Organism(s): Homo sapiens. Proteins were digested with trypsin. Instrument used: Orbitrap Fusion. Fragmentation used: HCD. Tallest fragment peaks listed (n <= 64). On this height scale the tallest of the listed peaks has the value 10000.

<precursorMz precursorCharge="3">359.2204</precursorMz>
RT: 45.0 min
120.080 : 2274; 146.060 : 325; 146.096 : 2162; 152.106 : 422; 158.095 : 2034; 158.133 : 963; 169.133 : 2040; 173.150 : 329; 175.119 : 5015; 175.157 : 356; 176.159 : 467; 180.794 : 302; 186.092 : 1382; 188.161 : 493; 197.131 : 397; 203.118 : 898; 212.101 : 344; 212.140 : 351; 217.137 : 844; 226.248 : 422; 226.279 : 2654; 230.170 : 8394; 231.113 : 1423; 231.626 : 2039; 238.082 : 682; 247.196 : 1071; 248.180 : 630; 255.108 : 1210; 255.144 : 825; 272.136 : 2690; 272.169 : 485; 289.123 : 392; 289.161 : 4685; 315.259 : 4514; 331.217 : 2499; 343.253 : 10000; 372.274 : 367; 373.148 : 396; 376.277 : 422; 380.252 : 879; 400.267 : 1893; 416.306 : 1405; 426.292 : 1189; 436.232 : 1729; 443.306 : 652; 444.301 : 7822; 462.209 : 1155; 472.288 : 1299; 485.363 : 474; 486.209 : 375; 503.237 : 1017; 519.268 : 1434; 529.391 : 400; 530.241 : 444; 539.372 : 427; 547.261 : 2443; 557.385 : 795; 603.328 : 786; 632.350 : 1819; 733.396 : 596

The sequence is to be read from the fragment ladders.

The neutral mass of the precursor (m/z 359.2204, 3+) is 1074.639 Da.

Here is the y series, read from the C-terminus and starting from water plus a proton (19.018):
y1 175.119: +156.101 = R
y2 289.161: +114.042 = N
y3 436.232: +147.071 = F
y4 519.268: +83.036 = T(-18.01)
y5 632.350: +113.082 = L/I
y6 733.396: +101.046 = T
Beyond the last y ion, up to the whole peptide (MH+): 342.25 = L/I with the terminal +229.16

From the N-terminus, the b series, with one proton (1.007) as its origin:
b1 343.253: +342.246 = L/I with the terminal +229.16
b2 444.301: +101.048 = T
b3 557.385: +113.084 = L/I

The matching sequence is (+229.16)-LTLT(-18.01)FNR, which has a calculated mass of 1074.639 Da. The ladders do not distinguish L from I.

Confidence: 90%
Assigned peaks:
120.080 → imm(F)
158.095 → y(1)-NH3
175.119 → y(1)
203.118 → int. T(-18.01)F-CO
230.170 → tag ion
231.113 → int. T(-18.01)F
272.136 → y(2)-NH3
289.161 → y(2)
315.259 → a(1)
343.253 → b(1)
416.306 → a(2)
426.292 → b(2)-H2O
436.232 → y(3)
444.301 → b(2)
519.268 → y(4)
529.391 → a(3)
539.372 → b(3)-H2O
557.385 → b(3)
632.350 → y(5)
733.396 → y(6)